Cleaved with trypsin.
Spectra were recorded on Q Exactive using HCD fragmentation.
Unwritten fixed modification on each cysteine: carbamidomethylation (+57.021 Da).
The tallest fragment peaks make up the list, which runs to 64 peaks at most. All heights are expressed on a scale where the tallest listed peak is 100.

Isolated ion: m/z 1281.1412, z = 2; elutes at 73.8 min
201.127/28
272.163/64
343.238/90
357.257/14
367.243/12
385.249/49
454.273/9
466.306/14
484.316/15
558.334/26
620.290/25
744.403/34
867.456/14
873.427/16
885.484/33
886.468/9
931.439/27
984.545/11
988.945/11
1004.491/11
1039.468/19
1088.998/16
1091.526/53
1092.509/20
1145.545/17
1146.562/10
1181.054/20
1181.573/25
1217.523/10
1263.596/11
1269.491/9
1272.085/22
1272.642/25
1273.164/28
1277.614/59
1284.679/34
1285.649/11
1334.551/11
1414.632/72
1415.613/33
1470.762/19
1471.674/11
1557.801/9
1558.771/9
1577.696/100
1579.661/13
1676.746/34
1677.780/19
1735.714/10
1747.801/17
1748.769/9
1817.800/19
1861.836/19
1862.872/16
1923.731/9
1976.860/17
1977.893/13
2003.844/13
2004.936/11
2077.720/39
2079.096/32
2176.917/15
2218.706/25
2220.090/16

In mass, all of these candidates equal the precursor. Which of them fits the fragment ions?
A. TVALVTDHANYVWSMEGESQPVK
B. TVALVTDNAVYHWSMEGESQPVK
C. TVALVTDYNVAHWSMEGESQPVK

The answer is B. Match counts for b and y ions: 19 for A, 25 for B and 20 for C.

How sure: confident
Labelled peaks: y13 1577.696; y3 343.238; y12 1414.632; b3 272.163; y11 1277.614; y10 1091.526; b4 385.249; y14 1676.746; b12 1284.679; y7 744.403; b9 885.484; b2 201.127; y16^2 931.439; y5 558.334; prec-NH3^2 1272.642; y21^2 1181.054; b13 1470.762; y16 1861.836; y18^2 1039.468; y17 1976.860; y15 1747.801; y20^2 1145.545; y8 873.427; y19^2 1088.998; b5 484.316; b9-H2O 867.456; b5-H2O 466.306; b4-H2O 367.243; y17^2 988.945; b10 984.545; y9 1004.491; b14 1557.801; y4-NH3 454.273